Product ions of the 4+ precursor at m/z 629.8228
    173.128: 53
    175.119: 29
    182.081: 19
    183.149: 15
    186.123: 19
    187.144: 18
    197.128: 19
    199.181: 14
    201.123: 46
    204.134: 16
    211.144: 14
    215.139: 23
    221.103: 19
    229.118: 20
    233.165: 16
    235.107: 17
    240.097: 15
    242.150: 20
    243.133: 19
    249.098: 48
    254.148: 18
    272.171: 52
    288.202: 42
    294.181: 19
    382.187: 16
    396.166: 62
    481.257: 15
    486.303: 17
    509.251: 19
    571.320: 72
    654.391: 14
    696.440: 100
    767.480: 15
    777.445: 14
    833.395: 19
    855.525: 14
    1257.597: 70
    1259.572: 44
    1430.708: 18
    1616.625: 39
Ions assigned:
y_2+	204.13
y_6+	654.39
y_7+	767.48
y_13+	1430.71
b_2+	249.10
b_3+	396.17
b_4+	509.25
y_2-H2O+	186.12
a_2+	221.10
a_4+	481.26
Best match: [-17.0265]-QHFIPFHPVSAENDFLHSLLGK, highly likely
Backbone bonds with an ion: 7 of 21
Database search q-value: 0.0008
Protein: Dedicator of cytokinesis protein 2 (Dock2, Q8C3J5)
Taxon: Mus musculus
Observed mass: 2515.262 Da
Order not shown by the fragments: Q1-H2, P5-V9, S10-F15, H17-L20, G21-K22

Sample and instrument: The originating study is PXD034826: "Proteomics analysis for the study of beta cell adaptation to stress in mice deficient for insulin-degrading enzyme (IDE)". Derived from Mus musculus. Experimental condition: strain: NOD; material: pancreatic islets. Cleaved with trypsin. Spectrometer: timsTOF. Peaks come from MaxQuant's processed lists, in which most multiply charged fragments are given as 1+.